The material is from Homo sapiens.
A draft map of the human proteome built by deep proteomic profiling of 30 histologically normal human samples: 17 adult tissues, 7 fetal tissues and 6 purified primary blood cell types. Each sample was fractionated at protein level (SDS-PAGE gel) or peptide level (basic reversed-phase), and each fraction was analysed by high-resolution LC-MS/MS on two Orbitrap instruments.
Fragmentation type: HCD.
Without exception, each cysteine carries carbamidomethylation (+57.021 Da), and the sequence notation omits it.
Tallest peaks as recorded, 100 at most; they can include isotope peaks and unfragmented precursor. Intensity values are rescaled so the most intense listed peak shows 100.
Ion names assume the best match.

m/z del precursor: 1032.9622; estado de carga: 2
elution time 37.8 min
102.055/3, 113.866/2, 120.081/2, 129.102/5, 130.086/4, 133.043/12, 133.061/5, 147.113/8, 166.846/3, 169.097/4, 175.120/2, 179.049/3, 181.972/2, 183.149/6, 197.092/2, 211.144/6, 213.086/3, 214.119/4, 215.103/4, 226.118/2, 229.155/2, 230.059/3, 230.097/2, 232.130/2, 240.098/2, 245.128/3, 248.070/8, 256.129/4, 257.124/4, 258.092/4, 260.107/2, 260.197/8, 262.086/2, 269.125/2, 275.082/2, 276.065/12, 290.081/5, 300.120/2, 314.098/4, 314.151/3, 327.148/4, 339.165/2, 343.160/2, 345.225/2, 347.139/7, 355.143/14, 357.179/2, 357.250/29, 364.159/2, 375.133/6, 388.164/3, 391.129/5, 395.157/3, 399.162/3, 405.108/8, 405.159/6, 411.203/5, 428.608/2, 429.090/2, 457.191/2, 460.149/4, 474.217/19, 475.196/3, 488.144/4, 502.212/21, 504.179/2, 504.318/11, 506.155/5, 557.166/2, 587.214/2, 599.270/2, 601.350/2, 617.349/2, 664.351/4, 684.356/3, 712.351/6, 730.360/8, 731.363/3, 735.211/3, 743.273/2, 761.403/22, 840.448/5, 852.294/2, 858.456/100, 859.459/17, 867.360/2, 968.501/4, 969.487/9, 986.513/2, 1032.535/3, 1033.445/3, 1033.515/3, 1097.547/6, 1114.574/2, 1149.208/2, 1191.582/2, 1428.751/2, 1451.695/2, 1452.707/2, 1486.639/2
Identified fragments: 102.055: E immonium, 120.081: F immonium, 129.102: y1-H2O, 130.086: y1-NH3, 133.043: C(cam) immonium, 147.113: y1, 183.149: int PL-CO, 197.092: b2-H2O, 211.144: int PL, 215.103: b2, 226.118: int QP, 230.059: int SC-H2O, 230.097: int PC-CO, 245.128: int FP, 248.070: int SC, 257.124: int QQ, 258.092: int PC, 260.107: int CV, 260.197: y2, 262.086: int CE-CO, 276.065: int N[Deamidated]C, 290.081: int CE, 347.139: a3, 355.143: int PPC, 357.250: y3, 375.133: b3, 388.164: int CVQ, 391.129: int CET, 405.108: int N[Deamidated]CE, 405.159: int PCF, 475.196: int SCVQ, 502.212: int PPCF, 504.179: b4, 504.318: y4, 506.155: int N[Deamidated]CET, 587.214: b5-H2O, 599.270: int PPCFP, 664.351: y5, 712.351: int PPCFPL, 761.403: y6, 852.294: b7, 858.456: y7, 859.459: y7 isotope, 969.487: y8-NH3, 986.513: y8, 1097.547: y9-NH3, 1114.574: y9
Shortlist:
#1 VN[Deamidated]CETSCVQQPPCFPLK [99%]
PTMs: deamidation on N2
Chemical formula: C87H137N23O29S3
Precursor error: -0.8 ppm
Bonds covered: 13 of 16
Protein's organism: Homo sapiens
Neutral mass: 2063.910 Da
Residues the ladder does not order: V1-N2, T5-C7